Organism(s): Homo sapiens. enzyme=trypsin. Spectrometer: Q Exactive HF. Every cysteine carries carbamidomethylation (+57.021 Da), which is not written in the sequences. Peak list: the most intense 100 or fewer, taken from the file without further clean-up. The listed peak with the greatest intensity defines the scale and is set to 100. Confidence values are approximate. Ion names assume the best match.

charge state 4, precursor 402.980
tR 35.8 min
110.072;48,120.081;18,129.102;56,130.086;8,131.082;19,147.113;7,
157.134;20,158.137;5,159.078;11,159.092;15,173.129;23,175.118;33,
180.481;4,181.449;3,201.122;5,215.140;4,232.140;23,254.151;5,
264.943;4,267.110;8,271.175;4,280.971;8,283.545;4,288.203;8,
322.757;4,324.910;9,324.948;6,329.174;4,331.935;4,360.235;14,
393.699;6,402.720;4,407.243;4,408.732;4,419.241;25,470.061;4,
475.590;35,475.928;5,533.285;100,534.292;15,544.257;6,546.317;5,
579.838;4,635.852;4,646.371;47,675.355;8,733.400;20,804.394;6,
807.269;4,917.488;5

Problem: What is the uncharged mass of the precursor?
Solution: 1607.891 Da, which is the difference m/z − 1.00728 multiplied by 4.

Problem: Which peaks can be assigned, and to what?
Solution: Imm-H 110.072 | a2 157.134 | a2 M+1 158.137 | Imm-W 159.092 | y1 175.118 | y2 232.140 | y5-H2O++ 329.174 | y3 360.235 | y6-H2O++ 393.699 | y11+++ 475.590 | y11+++ M+1 475.928 | y4 546.317 | y9++ 579.838 | y10-NH3++ 635.852 | y5 675.355 | y6 804.394 | y7 917.488

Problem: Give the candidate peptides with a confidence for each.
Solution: ALHELKLEEWKGR
Match confidence: 90%

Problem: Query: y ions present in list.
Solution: y1, y2, y3, y4, y5, y6, y7, y9 and y11.

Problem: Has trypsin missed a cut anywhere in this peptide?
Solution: 2, after K6 and K11.

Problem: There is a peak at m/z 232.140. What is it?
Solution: At m/z 232.140: y2, corresponding to the last 2 residues (GR), charge 1+.

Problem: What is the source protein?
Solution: Complex I assembly factor TIMMDC1, mitochondrial (TIMMDC1, Q9NPL8), residues 227 to 239.